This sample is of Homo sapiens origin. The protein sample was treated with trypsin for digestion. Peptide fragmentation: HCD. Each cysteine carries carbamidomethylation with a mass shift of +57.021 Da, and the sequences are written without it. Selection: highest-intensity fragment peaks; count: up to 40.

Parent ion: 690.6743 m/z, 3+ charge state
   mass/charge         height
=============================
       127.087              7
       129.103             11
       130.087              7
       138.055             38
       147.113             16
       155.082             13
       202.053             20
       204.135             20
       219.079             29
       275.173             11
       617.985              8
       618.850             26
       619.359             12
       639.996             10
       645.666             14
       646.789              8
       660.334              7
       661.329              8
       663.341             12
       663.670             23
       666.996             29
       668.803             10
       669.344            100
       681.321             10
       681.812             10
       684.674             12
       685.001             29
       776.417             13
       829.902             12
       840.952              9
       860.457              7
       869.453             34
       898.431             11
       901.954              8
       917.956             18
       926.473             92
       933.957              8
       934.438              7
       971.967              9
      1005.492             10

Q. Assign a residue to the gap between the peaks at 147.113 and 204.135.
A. Here the gap is 57.022, a match for glycine (G) with its residue mass of 57.021.

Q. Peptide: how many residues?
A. Number of residues: 19.

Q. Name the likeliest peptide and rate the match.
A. AM[+15.9949]NGESLDGRQIRVDHAGK
Conf.: firm

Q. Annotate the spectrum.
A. 147.113: y1+ | 204.135: y2+ | 275.173: y3+ | 618.850: y11++ | 776.417: y14++ | 840.952: y15++ | 869.453: y16++ | 926.473: y17++ | 617.985: y17+++ | 666.996: y18+++ | 219.079: b2+ | 829.902: b15++ | 898.431: b16++ | 933.957: b17++ | 129.103: y1-H2O+ | 130.087: y1-NH3+ | 860.457: y16-H2O++ | 917.956: y17-NH3++ | 155.082: b2-CH4SO+ | 669.344: precursor-CH4SO+++ | 684.674: precursor-H2O+++ | 685.001: precursor-NH3+++